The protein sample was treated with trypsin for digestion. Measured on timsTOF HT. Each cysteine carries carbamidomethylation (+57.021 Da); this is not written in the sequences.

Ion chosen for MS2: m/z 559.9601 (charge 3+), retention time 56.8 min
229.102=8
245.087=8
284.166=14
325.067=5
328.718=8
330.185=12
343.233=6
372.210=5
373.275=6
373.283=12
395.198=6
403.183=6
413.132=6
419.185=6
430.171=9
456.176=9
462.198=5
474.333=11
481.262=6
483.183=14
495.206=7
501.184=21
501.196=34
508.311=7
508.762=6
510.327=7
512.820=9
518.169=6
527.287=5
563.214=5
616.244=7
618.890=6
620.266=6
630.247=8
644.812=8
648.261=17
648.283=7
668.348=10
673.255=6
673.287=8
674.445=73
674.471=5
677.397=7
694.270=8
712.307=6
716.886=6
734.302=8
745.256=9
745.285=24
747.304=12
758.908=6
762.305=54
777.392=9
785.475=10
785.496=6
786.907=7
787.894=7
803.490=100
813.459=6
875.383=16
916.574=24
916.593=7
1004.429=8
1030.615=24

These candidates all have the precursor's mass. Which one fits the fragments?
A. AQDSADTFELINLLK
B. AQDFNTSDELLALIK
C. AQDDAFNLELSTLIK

Best fit: C
Matched b and y ions stand at 1 for A, 2 for B and 11 for C.

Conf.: 0.99
Ions assigned: y3 373.283, y4 474.333, y6 674.445, y7 803.490, y8 916.574, y9 1030.615, b5 501.196, b6 648.261, b7 762.305, b8 875.383, b9 1004.429, y6-H2O++ 328.718, y7-H2O 785.475, b4-NH3 413.132, b5-H2O 483.183, b6-H2O 630.247, b7-NH3 745.285, a6 620.266